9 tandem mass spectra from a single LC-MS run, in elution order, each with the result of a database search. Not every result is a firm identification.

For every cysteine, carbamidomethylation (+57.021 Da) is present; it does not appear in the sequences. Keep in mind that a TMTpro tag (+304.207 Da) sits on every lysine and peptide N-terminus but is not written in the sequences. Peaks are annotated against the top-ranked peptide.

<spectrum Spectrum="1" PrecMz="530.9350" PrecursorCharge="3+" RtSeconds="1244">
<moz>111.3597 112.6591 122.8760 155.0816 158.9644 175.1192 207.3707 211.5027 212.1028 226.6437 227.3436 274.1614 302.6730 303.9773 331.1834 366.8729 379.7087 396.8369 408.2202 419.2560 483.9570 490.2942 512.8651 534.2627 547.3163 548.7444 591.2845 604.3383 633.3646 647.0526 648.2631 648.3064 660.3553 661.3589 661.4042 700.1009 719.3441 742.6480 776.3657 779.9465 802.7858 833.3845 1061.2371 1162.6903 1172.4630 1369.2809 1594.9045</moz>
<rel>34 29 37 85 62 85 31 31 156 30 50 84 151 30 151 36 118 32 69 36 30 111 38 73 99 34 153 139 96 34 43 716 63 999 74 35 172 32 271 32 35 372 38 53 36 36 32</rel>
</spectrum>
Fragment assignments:
175.1192 → y1+
534.2627 → y5+
591.2845 → y6+
648.3064 → y7+
719.3441 → y8+
776.3657 → y9+
833.3845 → y10+
419.2560 → b2+
490.2942 → b3+
547.3163 → b4+
604.3383 → b5+
661.3589 → b6+
633.3646 → a6+
155.0816 → internal-GP
212.1028 → internal-GGP
Likeliest peptide: GGAGGGPGGAGGGSSQR, probability 0.99
PTMs: only the fixed ones
Molecular formula: C56[13C]7H104N22[15N]2O24
Calculated monoisotopic mass: 1589.7831 Da
Cleavages seen: 12 of 16
Protein's organism: Rattus norvegicus
Measured neutral mass: 1589.783 Da
Stretches of unproven order: G1-G2, G13-Q16

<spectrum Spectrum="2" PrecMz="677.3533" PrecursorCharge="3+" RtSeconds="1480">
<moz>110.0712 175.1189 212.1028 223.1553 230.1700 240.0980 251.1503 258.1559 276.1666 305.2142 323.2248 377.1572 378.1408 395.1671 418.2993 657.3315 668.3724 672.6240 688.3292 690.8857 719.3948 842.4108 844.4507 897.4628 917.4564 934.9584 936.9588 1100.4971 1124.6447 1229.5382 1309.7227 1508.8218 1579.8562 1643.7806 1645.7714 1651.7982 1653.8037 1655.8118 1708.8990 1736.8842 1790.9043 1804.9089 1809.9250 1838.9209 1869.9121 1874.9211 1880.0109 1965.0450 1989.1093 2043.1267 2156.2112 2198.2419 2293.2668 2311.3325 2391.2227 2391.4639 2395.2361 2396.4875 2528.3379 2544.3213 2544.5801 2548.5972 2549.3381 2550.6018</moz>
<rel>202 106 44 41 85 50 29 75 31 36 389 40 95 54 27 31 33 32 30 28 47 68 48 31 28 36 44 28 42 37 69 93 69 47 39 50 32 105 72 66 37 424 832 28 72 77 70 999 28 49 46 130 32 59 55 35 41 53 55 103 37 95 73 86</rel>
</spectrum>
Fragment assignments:
175.1189 → y1+
1124.6447 → b4+
1309.7227 → b6+
690.8857 → b7++
719.3948 → b8++
1508.8218 → b9+
1579.8562 → b10+
1708.8990 → b11+
258.1559 → y2-CH4SO+
657.3315 → y7-CH4SO+
842.4108 → y9-CH4SO+
1100.4971 → y11-CH4SO+
1229.5382 → y12-CH4SO+
1838.9209 → b12-NH3+
305.2142 → whole tag
Likeliest peptide: KEEEGQAGAAEM[Oxidation]R, probability 0.90
PTMs: oxidation on M12
Molecular formula: C71[13C]14H142N20[15N]4O30S
Calculated monoisotopic mass: 2029.0395 Da
Cleavages seen: 8 of 12
Protein's organism: Rattus norvegicus
Measured neutral mass: 2029.038 Da
Stretches of unproven order: K1-E4, G5-Q6

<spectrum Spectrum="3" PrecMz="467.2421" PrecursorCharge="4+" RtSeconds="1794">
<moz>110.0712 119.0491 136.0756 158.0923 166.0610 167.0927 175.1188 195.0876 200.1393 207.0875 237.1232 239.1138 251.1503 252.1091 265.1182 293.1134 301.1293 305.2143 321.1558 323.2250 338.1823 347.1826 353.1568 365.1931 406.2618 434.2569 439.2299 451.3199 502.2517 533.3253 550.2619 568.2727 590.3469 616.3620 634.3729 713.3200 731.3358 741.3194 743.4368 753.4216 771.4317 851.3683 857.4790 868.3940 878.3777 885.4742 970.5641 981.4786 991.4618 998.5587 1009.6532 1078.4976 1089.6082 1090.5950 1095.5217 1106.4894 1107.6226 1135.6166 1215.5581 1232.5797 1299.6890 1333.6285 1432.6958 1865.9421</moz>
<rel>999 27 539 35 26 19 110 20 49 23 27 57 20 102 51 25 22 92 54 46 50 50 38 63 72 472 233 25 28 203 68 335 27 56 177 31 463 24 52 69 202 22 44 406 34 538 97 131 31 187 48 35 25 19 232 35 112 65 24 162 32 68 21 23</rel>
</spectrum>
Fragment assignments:
175.1188 → y1+
338.1823 → y2+
439.2299 → y3+
568.2727 → y4+
731.3358 → y5+
868.3940 → y6+
981.4786 → y7+
1095.5217 → y8+
1232.5797 → y9+
1333.6285 → y10+
1432.6958 → y11+
434.2569 → b1+
533.3253 → b2+
634.3729 → b3+
771.4317 → b4+
885.4742 → b5+
998.5587 → b6+
1135.6166 → b7+
158.0923 → y1-NH3+
321.1558 → y2-NH3+
550.2619 → y4-H2O+
713.3200 → y5-H2O+
851.3683 → y6-NH3+
1078.4976 → y8-NH3+
1215.5581 → y9-NH3+
616.3620 → b3-H2O+
753.4216 → b4-H2O+
406.2618 → a1+
743.4368 → a4+
857.4790 → a5+
970.5641 → a6+
1107.6226 → a7+
1865.9421 → prec+
237.1232 → internal-TY-CO
239.1138 → internal-TH
251.1503 → internal-IH
252.1091 → internal-HN
265.1182 → internal-TY
293.1134 → internal-YE
301.1293 → internal-HY
353.1568 → internal-THN
365.1931 → internal-HNI
502.2517 → internal-HNIH
110.0712 → immonium H
136.0756 → immonium Y
305.2143 → whole tag
Likeliest peptide: EVTHNIHYETYR, probability 0.99
PTMs: only the fixed ones
Molecular formula: C77[13C]7H125N21[15N]2O25
Calculated monoisotopic mass: 1864.9393 Da
Cleavages seen: 11 of 11
Measured neutral mass: 1864.939 Da
Stretches of unproven order: none

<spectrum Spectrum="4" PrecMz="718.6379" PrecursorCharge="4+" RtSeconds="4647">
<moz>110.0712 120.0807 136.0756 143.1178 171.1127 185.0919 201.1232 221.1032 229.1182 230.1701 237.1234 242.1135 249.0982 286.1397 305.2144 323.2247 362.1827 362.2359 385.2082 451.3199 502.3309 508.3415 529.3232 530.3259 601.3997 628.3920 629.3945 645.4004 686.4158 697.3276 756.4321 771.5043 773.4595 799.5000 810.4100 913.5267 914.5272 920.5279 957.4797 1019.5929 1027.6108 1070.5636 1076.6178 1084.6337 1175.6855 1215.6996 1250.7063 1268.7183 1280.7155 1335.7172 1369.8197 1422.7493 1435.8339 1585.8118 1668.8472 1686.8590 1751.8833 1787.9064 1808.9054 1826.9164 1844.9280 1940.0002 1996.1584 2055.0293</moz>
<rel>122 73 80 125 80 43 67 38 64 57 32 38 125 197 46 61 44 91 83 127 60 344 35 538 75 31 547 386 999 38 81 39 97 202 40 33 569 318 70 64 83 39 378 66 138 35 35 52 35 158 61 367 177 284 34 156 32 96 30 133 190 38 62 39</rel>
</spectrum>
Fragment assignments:
451.3199 → y1+
508.3415 → y2+
645.4004 → y3+
773.4595 → y4+
920.5279 → y5+
1019.5929 → y6+
1076.6178 → y7+
1175.6855 → y8+
1335.7172 → y9+
1422.7493 → y10+
1585.8118 → y11+
1686.8590 → y12+
1787.9064 → y13+
1844.9280 → y14+
362.2359 → b1+
530.3259 → b3+
629.3945 → b4+
686.4158 → b5+
799.5000 → b6+
914.5272 → b7+
1027.6108 → b8+
1084.6337 → b9+
756.4321 → y4-NH3+
1668.8472 → y12-H2O+
1826.9164 → y14-H2O+
1940.0002 → y15-H2O+
2055.0293 → y16-H2O+
1268.7183 → b11-H2O+
502.3309 → a3+
601.3997 → a4+
771.5043 → a6+
143.1178 → internal-AV-CO
171.1127 → internal-AV
201.1232 → internal-ID-CO
229.1182 → internal-ID
286.1397 → internal-GID
385.2082 → internal-VGID
110.0712 → immonium H
120.0807 → immonium F
136.0756 → immonium Y
305.2144 → whole tag
Likeliest peptide: GPAVGIDLGTTYSCVGVFQHGK, probability 0.99
PTMs: only the fixed ones
Molecular formula: C116[13C]14H205N29[15N]4O37S
Calculated monoisotopic mass: 2870.5246 Da
Cleavages seen: 20 of 21
Measured neutral mass: 2870.522 Da
Stretches of unproven order: P2-A3

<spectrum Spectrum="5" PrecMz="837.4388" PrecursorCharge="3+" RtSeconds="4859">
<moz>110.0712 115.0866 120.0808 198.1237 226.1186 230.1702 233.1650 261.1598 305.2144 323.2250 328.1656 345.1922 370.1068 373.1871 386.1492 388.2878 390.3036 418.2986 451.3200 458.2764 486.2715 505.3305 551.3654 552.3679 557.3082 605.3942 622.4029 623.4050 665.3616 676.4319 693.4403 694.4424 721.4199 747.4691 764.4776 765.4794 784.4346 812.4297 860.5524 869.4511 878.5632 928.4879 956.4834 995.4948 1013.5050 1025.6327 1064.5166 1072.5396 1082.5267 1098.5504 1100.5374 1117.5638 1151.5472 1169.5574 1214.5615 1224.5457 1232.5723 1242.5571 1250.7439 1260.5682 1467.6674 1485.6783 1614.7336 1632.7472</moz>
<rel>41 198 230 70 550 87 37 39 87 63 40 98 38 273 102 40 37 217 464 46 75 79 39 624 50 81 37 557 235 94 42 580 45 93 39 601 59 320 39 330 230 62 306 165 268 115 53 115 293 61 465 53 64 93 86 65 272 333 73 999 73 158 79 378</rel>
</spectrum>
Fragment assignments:
451.3200 → y1+
552.3679 → y2+
623.4050 → y3+
694.4424 → y4+
765.4794 → y5+
878.5632 → y6+
1025.6327 → y7+
1250.7439 → y9+
418.2986 → b1+
505.3305 → b2+
665.3616 → b3+
812.4297 → b4+
869.4511 → b5+
956.4834 → b6+
1013.5050 → b7+
1100.5374 → b8+
1260.5682 → b9+
1485.6783 → b11+
1632.7472 → b12+
605.3942 → y3-H2O+
676.4319 → y4-H2O+
747.4691 → y5-H2O+
860.5524 → y6-H2O+
995.4948 → b7-H2O+
1082.5267 → b8-H2O+
1242.5571 → b9-H2O+
1467.6674 → b11-H2O+
1614.7336 → b12-H2O+
390.3036 → a1+
784.4346 → a4+
928.4879 → a6+
1072.5396 → a8+
1232.5723 → a9+
198.1237 → internal-PQ-CO
226.1186 → internal-PQ
233.1650 → internal-FL-CO
261.1598 → internal-FL
373.1871 → internal-PQF
386.1492 → internal-CPQ
486.2715 → internal-PQFL
557.3082 → internal-PQFLA
120.0808 → immonium F
305.2144 → whole tag
Likeliest peptide: ISCFGSGSCPQFLAAATK, probability 0.99
PTMs: only the fixed ones
Molecular formula: C98[13C]14H178N24[15N]4O32S2
Calculated monoisotopic mass: 2509.2954 Da
Cleavages seen: 16 of 17
Protein's organism: Rattus norvegicus
Measured neutral mass: 2509.295 Da
Stretches of unproven order: P10-Q11

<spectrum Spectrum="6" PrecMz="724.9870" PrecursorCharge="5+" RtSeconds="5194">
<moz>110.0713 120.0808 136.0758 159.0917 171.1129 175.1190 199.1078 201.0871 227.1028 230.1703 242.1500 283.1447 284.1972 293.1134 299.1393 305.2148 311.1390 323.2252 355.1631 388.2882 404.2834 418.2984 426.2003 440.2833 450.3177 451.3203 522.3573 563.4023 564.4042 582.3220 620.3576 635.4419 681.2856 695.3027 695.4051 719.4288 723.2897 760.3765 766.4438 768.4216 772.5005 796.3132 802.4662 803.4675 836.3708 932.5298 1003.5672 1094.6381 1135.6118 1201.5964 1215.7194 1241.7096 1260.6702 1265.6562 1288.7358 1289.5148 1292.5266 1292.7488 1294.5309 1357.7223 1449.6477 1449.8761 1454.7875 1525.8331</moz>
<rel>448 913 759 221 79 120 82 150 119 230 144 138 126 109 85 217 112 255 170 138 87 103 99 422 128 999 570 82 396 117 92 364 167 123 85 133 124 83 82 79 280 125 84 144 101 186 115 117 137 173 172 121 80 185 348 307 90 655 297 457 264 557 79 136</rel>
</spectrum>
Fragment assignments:
451.3203 → y1+
522.3573 → y2+
635.4419 → y3+
772.5005 → y4+
932.5298 → y5+
1003.5672 → y6+
1260.6702 → y8+
1357.7223 → y9+
418.2984 → b1+
242.1500 → internal-GLA
355.1631 → internal-PEQ
426.2003 → internal-APEQ
723.2897 → internal-PEQACH
110.0713 → immonium H
120.0808 → immonium F
136.0758 → immonium Y
305.2148 → whole tag
Likeliest peptide: LGLALNYSVFYYEIQNAPEQACHLAK, probability 0.90
PTMs: only the fixed ones
Molecular formula: C154[13C]14H256N36[15N]4O46S
Calculated monoisotopic mass: 3619.8994 Da
Cleavages seen: 9 of 25
Protein's organism: Rattus norvegicus
Measured neutral mass: 3619.899 Da
Stretches of unproven order: G2-A17, E19-Q20

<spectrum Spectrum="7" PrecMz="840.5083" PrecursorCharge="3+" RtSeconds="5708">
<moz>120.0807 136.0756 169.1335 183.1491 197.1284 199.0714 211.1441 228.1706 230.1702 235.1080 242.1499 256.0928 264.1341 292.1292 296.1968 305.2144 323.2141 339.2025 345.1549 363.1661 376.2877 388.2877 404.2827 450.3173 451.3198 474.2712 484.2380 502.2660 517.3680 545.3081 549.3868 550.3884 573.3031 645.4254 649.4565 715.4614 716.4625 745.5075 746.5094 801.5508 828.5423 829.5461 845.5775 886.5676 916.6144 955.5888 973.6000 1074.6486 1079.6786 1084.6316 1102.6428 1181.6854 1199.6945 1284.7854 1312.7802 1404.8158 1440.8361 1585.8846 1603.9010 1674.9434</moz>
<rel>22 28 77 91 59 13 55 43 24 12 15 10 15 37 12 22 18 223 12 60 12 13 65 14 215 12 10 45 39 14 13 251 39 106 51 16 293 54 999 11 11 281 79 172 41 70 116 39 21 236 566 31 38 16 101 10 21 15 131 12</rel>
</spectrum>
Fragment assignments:
451.3198 → y1+
550.3884 → y2+
649.4565 → y3+
746.5094 → y4+
845.5775 → y5+
916.6144 → y6+
1079.6786 → y7+
404.2827 → b1+
517.3680 → b2+
645.4254 → b3+
716.4625 → b4+
829.5461 → b5+
886.5676 → b6+
973.6000 → b7+
1102.6428 → b8+
1199.6945 → b9+
1312.7802 → b10+
1440.8361 → b11+
1603.9010 → b12+
1674.9434 → b13+
955.5888 → b7-H2O+
1084.6316 → b8-H2O+
1181.6854 → b9-H2O+
1585.8846 → b12-H2O+
376.2877 → a1+
801.5508 → a5+
1074.6486 → a8+
1284.7854 → a10+
169.1335 → internal-VP-CO
183.1491 → internal-PI-CO
197.1284 → internal-VP
211.1441 → internal-PI
235.1080 → internal-YA
242.1499 → internal-LQ
264.1341 → internal-QY-CO
292.1292 → internal-QY
296.1968 → internal-VPV
339.2025 → internal-PIQ
363.1661 → internal-QYA
502.2660 → internal-PIQY
573.3031 → internal-PIQYA
136.0756 → immonium Y
305.2144 → whole tag
Likeliest peptide: VLQALGSEPIQYAVPVVK, probability 0.99
PTMs: only the fixed ones
Molecular formula: C105[13C]14H197N23[15N]4O31
Calculated monoisotopic mass: 2518.5020 Da
Cleavages seen: 17 of 17
Protein's organism: Rattus norvegicus
Measured neutral mass: 2518.503 Da
Stretches of unproven order: none

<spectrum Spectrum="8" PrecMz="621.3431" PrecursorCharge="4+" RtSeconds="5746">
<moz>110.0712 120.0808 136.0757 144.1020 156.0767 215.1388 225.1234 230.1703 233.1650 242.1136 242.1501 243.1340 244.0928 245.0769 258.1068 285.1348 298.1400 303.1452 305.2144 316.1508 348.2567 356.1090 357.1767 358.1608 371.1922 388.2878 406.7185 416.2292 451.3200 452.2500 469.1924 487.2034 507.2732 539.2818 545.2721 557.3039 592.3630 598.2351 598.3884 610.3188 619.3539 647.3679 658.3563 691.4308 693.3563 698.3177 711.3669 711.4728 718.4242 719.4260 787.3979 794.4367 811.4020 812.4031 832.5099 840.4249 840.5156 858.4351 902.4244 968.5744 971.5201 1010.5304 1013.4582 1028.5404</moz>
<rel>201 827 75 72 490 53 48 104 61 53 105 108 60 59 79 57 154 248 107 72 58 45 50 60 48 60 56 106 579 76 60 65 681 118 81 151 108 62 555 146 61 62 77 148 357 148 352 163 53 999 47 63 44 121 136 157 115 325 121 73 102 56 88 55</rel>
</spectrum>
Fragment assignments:
451.3200 → y1+
598.3884 → y2+
711.4728 → y3+
840.5156 → y4+
968.5744 → y5+
452.2500 → b1+
539.2818 → b2+
610.3188 → b3+
711.3669 → b4+
858.4351 → b5+
971.5201 → b6+
1028.5404 → b7+
647.3679 → b4-CH4SO+
693.3563 → b4-H2O+
794.4367 → b5-CH4SO+
840.4249 → b5-H2O+
1010.5304 → b7-H2O+
215.1388 → internal-EL-CO
225.1234 → internal-EL-H2O
242.1501 → internal-IQ
243.1340 → internal-EL
258.1068 → internal-QE
371.1922 → internal-IQE
120.0808 → immonium F
305.2144 → whole tag
Likeliest peptide: M[Oxidation]SATFIGNSTAIQELFK, probability 0.80; MSSTFIGNSTAIQELFK, probability 0.10; M[Oxidation]ASTFIGNSTAIQELFK, probability 0.10
Another sequence also explains some of the peaks.
Measured neutral mass: 2481.343 Da

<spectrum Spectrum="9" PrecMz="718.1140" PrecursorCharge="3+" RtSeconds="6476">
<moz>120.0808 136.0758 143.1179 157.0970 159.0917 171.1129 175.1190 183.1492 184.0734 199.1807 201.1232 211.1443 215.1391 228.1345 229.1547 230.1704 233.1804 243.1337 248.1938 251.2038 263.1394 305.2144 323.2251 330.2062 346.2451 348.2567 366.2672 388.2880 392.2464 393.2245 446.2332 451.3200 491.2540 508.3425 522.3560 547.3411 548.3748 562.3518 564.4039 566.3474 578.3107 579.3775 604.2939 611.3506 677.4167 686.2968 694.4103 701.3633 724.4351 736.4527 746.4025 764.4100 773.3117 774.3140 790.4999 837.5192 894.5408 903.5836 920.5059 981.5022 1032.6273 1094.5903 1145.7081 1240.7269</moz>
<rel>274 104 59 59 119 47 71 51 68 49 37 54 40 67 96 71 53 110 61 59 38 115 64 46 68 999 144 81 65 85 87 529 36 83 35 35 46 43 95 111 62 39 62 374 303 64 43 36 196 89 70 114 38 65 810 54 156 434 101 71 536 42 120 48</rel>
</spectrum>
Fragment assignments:
451.3200 → y1+
611.3506 → y2+
724.4351 → y3+
837.5192 → y4+
894.5408 → y5+
677.4167 → b4+
790.4999 → b5+
903.5836 → b6+
1032.6273 → b7+
1145.7081 → b8+
348.2567 → a1+
143.1179 → internal-LG-CO
171.1129 → internal-LG
201.1232 → internal-SL
215.1391 → internal-LE-CO
243.1337 → internal-LE
305.2144 → whole tag
Likeliest peptide: ATSLLLEILGLLCK, probability 0.99
PTMs: only the fixed ones
Molecular formula: C86[13C]14H176N18[15N]4O26S
Calculated monoisotopic mass: 2151.3198 Da
Cleavages seen: 10 of 13
Measured neutral mass: 2151.320 Da
Stretches of unproven order: A1-L4

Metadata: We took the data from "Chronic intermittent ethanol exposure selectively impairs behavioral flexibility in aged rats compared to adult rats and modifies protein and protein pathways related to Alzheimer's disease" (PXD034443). The sample was taken from Rattus norvegicus. Experimental condition: material: hippocampus; time: young adult (8 weeks old at start); tmt mix: ethanol gavage and water gavage rats; fraction: 16. Proteolytic enzyme: trypsin. The instrument was Q Exactive HF.